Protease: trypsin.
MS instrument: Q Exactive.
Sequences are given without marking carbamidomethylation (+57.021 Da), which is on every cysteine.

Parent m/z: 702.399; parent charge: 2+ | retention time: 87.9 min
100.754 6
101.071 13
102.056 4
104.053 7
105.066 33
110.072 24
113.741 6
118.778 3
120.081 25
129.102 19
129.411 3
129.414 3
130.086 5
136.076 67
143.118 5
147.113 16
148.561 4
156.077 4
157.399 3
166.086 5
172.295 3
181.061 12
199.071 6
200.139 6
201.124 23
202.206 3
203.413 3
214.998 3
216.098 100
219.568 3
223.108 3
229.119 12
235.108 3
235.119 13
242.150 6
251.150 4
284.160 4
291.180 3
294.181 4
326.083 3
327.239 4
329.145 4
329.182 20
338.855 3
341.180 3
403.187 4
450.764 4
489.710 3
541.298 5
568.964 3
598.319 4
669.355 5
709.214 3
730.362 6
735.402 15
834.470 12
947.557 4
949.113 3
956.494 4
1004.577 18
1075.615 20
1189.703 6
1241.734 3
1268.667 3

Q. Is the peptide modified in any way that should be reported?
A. No modification to report.

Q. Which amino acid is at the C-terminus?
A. K (lysine).

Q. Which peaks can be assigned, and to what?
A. {"147.113": "y1", "294.181": "y2", "735.402": "y6", "834.470": "y7", "947.557": "y8", "1004.577": "y9", "1075.615": "y10", "216.098": "b2", "329.182": "b3", "129.102": "y1-H2O", "130.086": "y1-NH3", "199.071": "b2-NH3", "242.150": "internal-LAG", "329.145": "internal-AEQ", "101.071": "imm. Q", "102.056": "imm. E", "120.081": "imm. F"}

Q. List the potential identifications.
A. SQLAGLVAEQIFK (confidence 0.99)